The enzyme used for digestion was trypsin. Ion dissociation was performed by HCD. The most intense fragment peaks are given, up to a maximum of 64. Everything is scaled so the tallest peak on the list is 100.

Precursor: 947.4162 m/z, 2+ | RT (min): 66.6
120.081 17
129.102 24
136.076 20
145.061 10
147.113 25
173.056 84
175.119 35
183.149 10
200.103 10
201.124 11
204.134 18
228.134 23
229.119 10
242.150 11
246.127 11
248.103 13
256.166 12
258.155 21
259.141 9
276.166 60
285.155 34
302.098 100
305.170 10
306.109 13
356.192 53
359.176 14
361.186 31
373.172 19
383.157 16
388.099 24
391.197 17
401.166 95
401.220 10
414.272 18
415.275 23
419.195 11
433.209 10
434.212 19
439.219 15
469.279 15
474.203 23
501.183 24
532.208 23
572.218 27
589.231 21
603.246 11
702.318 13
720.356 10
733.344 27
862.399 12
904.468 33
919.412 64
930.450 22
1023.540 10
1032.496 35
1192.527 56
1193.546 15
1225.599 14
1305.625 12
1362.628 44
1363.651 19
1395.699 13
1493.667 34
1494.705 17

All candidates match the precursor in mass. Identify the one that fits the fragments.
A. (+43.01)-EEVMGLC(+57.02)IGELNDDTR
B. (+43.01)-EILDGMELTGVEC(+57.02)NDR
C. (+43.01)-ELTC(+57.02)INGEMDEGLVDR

The answer is A. b and y ion matches: 17 for A, 4 for B and 2 for C.

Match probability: 0.99
Peak labels:
a1+: 145.061
b1+: 173.056
y1+: 175.119
internal EV-CO: 201.124
internal LN: 228.134
internal EV: 229.119
y2-H2O+: 258.155
y2-NH3+: 259.141
y2+: 276.166
b2+: 302.098
a3+: 373.172
b3-H2O+: 383.157
y3+: 391.197
b3+: 401.166
internal VMGL: 401.220
b4+: 532.208
b5+: 589.231
y5-NH3+: 603.246
b6+: 702.318
y6+: 733.344
y7+: 862.399
y8+: 919.412
y9+: 1032.496
y10+: 1192.527
y11+: 1305.625
y12+: 1362.628
y13+: 1493.667